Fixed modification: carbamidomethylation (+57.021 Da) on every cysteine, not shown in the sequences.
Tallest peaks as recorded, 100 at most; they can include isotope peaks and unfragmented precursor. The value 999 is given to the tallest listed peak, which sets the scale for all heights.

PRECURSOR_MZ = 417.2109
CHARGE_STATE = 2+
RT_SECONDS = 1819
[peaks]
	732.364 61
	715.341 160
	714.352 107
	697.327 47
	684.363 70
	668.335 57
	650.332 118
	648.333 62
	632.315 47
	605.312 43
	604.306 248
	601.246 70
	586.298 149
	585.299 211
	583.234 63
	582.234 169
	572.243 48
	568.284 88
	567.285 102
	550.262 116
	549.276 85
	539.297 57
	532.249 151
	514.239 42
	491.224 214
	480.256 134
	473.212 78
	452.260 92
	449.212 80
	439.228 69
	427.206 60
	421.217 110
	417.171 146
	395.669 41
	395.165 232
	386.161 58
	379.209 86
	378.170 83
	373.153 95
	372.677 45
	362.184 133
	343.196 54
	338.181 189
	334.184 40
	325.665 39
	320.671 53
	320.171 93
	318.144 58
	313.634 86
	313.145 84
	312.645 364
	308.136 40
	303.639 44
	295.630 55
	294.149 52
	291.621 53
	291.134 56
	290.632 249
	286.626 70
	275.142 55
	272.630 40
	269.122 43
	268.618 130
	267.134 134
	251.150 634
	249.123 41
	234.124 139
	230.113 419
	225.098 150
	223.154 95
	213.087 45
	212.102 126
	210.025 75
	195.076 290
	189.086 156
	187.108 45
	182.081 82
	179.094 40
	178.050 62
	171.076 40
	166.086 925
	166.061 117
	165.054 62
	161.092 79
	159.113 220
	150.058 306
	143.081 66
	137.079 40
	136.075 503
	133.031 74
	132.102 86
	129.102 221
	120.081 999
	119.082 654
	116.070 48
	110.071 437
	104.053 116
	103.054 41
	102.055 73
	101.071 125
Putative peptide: TQLHSTF
ID confidence: 99%
Theoretical neutral mass: 832.4079 Da
Error: -0.8 ppm
Bonds covered: 6 of 6
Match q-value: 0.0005
From protein: Protein kinase C gamma type (PRKCG, P05129)
Species: Homo sapiens
Measured neutral mass: 832.407 Da
Order taken from the database: none
Peak identities: imm F (120.081) | y1 (166.086) | imm H (110.071) | b2 (230.113) | y5 (604.306) | y4 (491.224) | internal-LHS (338.181) | y6-NH3 (715.341) | b4 (480.256) | y2 (267.134) | b2-H2O (212.102) | imm Q (101.071) | b5-NH3 (550.262) | y6-H2O (714.352) | b5 (567.285) | internal-LHS-H2O (320.171) | a4 (452.260) | internal-QLH (379.209) | b5-H2O (549.276) | y4-H2O (473.212) | internal-LHST (439.228) | y6 (732.364) | b6 (668.335) | a5 (539.297) | b5-H2O^2 (275.142) | b3 (343.196) | b2-NH3 (213.087) | y5+i (605.312) | y2-H2O (249.123) | b6-H2O^2 (325.665)

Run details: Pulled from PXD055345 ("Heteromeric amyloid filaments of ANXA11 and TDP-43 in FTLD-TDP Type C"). Species: Homo sapiens. Sample conditions: material: prefrontal cortex, sarkosyl-insoluble filament extract; clinical group: FTLD-TDP type C; extract: sarkosyl-insoluble, chymotrypsin digest; fraction: 1. The protein sample was treated with chymotrypsin for digestion. Fragmentation by HCD; spectra measured on Q Exactive Plus.